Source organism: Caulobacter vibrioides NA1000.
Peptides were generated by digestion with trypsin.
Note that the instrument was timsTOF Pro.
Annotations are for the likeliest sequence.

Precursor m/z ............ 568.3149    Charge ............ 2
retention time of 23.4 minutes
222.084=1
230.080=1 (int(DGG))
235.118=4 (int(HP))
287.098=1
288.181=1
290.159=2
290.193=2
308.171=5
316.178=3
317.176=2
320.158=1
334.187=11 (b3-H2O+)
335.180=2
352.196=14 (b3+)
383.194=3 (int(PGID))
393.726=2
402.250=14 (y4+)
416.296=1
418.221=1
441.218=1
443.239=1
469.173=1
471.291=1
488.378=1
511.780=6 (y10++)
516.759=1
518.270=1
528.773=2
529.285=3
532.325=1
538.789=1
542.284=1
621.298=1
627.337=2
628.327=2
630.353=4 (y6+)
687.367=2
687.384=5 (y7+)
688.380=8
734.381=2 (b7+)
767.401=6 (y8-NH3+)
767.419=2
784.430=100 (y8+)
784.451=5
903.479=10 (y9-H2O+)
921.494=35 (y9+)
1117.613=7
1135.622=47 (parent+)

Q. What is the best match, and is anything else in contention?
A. {"LTHPGIDGGLR": 0.99}

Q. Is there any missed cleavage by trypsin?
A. It has none.